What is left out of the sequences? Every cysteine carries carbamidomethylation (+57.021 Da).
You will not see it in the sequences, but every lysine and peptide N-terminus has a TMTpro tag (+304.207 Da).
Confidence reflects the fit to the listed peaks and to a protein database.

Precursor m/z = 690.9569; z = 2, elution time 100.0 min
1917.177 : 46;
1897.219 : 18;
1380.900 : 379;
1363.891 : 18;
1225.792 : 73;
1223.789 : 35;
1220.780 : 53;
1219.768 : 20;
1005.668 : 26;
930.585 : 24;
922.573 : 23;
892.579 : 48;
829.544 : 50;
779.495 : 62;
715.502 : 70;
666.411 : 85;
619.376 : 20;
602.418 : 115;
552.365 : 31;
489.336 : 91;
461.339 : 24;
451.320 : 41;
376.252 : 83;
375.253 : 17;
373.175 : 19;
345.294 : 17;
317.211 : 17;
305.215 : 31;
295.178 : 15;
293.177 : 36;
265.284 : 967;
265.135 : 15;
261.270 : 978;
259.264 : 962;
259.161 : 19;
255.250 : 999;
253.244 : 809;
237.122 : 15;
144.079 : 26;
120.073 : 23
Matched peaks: y(1) 451.320, y(2) 552.365, y(3) 666.411, y(4) 779.495, y(5) 892.579, y(6) 1005.668, b(1) 376.252, b(2) 489.336, b(3) 602.418, b(4) 715.502, b(5) 829.544, b(6) 930.585, a(2) 461.339, prec 1380.900, intact tag 305.215
Possible identities:
1) AILLNTK (90%)
PTMs: only the fixed ones; Molecular formula: C51[13C]14H115N11[15N]4O16; Monoisotopic mass: 1379.8997 Da; Matched intensity: 18%; Backbone bonds with an ion: 6 of 6; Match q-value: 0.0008; Measured neutral mass: 1379.899 Da; Residues the ladder does not order: none

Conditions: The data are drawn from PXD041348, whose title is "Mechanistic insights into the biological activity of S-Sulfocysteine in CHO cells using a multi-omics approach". The sample originates from Cricetulus griseus. The sample: run type: fraction series; strain: CHO-K1 GS; material: cells; extract: tryptic peptides, high pH reversed-phase fraction; fraction: fraction 4. Proteolysis was carried out with trypsin. MS/MS acquired on timsTOF Pro.